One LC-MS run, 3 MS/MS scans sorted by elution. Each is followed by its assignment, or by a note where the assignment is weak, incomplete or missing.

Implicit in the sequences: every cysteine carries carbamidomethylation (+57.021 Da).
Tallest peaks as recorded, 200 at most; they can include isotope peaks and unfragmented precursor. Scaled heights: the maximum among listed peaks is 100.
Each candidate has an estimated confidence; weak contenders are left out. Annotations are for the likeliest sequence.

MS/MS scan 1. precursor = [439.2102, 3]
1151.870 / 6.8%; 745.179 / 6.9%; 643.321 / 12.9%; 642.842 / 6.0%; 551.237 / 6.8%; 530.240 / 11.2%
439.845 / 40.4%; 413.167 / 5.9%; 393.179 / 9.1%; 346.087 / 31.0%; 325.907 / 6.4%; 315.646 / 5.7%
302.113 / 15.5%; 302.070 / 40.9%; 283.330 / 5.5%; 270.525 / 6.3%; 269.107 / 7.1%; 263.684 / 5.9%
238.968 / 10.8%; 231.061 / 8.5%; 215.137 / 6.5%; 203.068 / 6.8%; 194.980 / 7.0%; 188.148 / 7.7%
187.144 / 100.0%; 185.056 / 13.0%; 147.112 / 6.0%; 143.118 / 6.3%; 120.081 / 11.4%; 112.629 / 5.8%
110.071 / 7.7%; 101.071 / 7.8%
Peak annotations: none made
Putative peptide: unassigned

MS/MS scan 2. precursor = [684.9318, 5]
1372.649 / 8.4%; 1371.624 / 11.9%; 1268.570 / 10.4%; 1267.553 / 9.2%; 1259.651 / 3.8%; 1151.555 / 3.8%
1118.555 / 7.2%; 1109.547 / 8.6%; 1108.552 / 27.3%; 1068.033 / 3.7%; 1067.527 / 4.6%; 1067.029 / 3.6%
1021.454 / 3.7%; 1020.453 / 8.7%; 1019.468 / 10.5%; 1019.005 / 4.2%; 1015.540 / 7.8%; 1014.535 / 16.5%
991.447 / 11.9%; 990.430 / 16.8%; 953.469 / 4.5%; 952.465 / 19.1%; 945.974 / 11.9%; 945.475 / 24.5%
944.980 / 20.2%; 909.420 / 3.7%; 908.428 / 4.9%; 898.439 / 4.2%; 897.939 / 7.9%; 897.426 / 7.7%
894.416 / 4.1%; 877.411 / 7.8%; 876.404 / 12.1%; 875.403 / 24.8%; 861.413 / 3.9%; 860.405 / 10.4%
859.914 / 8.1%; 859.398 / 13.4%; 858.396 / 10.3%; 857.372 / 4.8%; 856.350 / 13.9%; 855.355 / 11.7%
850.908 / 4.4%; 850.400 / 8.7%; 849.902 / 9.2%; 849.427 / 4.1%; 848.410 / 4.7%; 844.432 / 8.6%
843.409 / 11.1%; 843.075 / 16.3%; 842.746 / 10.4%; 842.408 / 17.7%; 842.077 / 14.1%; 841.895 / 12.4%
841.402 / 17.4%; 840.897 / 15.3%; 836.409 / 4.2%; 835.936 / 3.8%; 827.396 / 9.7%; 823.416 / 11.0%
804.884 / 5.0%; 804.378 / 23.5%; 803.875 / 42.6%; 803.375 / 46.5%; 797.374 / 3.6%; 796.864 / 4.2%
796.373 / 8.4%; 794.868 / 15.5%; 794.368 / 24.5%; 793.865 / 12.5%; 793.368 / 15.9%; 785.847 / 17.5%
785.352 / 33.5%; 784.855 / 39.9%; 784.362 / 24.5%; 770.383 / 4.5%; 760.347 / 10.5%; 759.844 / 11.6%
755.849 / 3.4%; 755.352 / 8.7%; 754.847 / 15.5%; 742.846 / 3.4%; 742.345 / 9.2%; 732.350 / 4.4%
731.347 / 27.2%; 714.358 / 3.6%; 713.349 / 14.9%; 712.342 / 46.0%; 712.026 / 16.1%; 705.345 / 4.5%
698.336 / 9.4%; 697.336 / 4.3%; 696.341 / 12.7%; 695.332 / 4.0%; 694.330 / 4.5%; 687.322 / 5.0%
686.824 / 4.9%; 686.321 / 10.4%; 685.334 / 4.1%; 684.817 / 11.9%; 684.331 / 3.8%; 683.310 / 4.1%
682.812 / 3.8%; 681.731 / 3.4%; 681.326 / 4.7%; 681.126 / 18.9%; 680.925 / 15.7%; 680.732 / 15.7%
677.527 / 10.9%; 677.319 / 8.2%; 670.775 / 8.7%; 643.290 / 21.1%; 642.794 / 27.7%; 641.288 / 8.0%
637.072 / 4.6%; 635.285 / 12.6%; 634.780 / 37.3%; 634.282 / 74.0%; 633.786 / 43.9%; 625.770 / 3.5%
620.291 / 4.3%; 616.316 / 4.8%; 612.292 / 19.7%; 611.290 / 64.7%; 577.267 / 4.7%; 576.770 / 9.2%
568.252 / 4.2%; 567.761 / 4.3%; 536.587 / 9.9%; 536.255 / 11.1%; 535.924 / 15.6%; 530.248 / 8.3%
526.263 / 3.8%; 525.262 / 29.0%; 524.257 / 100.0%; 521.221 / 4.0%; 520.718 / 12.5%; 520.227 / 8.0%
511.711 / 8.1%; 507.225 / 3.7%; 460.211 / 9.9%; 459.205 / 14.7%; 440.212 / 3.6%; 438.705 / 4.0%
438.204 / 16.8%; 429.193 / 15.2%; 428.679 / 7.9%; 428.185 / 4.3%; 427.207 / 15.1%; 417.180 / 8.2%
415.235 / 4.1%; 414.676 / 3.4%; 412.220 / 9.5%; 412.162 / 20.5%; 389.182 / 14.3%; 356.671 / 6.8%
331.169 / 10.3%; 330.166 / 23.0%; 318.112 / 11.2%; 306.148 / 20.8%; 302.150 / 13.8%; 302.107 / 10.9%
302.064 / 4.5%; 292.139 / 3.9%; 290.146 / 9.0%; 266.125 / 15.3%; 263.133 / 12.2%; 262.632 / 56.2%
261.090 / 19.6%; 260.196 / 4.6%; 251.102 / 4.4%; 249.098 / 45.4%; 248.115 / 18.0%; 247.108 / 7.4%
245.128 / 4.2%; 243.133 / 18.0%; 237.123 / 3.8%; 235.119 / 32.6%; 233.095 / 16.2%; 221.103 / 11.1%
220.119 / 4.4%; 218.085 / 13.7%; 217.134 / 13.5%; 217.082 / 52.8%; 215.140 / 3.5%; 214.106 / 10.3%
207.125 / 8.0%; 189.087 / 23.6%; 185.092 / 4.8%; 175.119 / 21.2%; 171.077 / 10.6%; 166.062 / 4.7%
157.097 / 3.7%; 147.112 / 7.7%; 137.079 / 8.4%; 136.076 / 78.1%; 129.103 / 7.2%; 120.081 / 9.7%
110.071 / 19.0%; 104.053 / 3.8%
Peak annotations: none made
Putative peptide: no reliable match
Several fragments fit a peptide of similar m/z: MEGVESFDVDIK/2 at m/z 684.82, with 147.112 y1 | 260.196 y2 | 261.090 b2 | 318.112 b3 | 417.180 b4 | 823.416 y7 | 952.465 y8 | 1108.552 y10

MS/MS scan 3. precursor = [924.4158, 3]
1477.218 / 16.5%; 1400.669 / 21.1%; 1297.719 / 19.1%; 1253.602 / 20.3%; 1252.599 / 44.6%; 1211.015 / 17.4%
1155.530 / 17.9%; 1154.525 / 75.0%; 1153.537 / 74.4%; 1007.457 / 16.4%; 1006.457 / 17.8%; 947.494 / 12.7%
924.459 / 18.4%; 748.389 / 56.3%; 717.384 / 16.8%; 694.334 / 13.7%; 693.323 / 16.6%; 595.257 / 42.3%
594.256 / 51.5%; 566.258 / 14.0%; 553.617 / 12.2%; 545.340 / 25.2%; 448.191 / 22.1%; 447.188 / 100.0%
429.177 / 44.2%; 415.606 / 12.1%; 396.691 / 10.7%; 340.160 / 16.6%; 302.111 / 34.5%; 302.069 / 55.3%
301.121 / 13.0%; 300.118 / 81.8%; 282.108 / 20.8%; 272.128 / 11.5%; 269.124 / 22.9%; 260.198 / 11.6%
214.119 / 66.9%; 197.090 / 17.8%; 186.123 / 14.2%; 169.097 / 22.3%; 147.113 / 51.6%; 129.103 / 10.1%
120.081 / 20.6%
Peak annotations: none made
Putative peptide: none found

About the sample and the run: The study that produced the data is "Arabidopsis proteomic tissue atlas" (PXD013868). Source species: Arabidopsis thaliana. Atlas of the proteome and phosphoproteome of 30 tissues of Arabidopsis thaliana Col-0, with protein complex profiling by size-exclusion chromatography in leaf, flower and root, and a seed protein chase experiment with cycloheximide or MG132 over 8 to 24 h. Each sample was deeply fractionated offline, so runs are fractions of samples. Proteolysis was carried out with trypsin. The spectra come from Q Exactive HF, and fragmentation was by HCD.